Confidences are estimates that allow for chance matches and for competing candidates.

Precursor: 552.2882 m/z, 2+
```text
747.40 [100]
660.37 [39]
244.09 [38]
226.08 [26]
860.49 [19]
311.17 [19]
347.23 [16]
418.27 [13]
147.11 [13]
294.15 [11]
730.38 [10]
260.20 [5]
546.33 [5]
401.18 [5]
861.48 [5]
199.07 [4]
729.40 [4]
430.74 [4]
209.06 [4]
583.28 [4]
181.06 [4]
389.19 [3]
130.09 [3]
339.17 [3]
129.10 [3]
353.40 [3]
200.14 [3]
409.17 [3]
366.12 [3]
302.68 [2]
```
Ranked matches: {"ENISNQASIK": 0.99}
PTMs: none; Precursor mass error: -0.0 ppm; Cleavages seen: 8 of 9; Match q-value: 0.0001; Organism: Trichoplusia ni; Observed mass: 1102.562 Da
Fragment ions:
```text
747.40 [100] (y7)
660.37 [39] (y6)
244.09 [38] (b2)
226.08 [26] (b2-18)
860.49 [19] (y8)
311.17 [19] (unassigned)
347.23 [16] (y3)
418.27 [13] (y4)
147.11 [13] (y1)
294.15 [11] (unassigned)
730.38 [10] (y7-17)
260.20 [5] (y2)
546.33 [5] (y5)
401.18 [5] (internal SNQA)
861.48 [5] (unassigned)
199.07 [4] (unassigned)
729.40 [4] (y7-18)
430.74 [4] (y8^2)
209.06 [4] (unassigned)
583.28 [4] (unassigned)
181.06 [4] (unassigned)
389.19 [3] (unassigned)
130.09 [3] (y1-17)
339.17 [3] (b3-18)
129.10 [3] (y1-18)
353.40 [3] (unassigned)
200.14 [3] (unassigned)
409.17 [3] (unassigned)
366.12 [3] (unassigned)
302.68 [2] (unassigned)
```

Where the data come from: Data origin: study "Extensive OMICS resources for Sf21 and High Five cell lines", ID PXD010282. Species listed for the study: Spodoptera frugiperda and Trichoplusia ni. Sample details: strain: High Five; material: cells; extract: tryptic peptides, high pH reversed-phase prefractionated; method: MaxQuant Andromeda peak list, HCD FTMS. Digestion enzyme: trypsin. Where isotope peaks gave a fragment's charge, it was converted to its singly charged m/z.